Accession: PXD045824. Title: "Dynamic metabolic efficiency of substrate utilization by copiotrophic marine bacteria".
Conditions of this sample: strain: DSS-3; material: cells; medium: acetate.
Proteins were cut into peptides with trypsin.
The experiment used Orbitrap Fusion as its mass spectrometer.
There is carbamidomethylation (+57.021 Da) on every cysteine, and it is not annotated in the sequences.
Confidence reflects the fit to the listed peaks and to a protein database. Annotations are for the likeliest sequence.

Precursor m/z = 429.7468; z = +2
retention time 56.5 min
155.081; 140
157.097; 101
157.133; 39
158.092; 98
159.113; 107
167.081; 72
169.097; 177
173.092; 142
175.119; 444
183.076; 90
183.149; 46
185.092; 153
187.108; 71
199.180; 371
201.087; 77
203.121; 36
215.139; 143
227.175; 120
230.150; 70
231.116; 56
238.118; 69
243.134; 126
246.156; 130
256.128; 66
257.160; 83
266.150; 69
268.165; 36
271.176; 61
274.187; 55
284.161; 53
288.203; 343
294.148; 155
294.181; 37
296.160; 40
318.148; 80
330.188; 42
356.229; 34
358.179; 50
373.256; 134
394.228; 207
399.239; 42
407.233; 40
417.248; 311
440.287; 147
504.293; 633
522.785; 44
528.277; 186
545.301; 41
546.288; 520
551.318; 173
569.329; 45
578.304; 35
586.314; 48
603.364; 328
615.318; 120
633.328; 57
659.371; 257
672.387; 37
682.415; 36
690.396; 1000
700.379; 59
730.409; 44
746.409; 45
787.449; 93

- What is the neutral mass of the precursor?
  The calculation (m/z − 1.00728) × 2 returns 857.479 Da.

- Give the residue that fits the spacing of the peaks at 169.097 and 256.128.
  Delta = 87.031; match: serine (S) (residue mass 87.032).

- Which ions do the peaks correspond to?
  y6 at 690.396, y4 at 504.293, y1 at 175.119, y5 at 603.364, y7^2+ at 394.228, b2 at 169.097, y3 at 373.256, y1-NH3 at 158.092, y7 at 787.449, y2-NH3 at 257.160, int SVM at 318.148, int PSV-H2O at 266.150, b3-H2O at 238.118, b3 at 256.128, y2 at 274.187, int PSV at 284.161, y6-H2O at 672.387, y3-NH3 at 356.229

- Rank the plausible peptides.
  APSVMVVR (0.99)
Probably mixed in: EALEELR [z=2] - b2 at 201.087, y2 at 288.203, y3 at 417.248, y4 at 546.288, y5 at 659.371, y6 at 730.409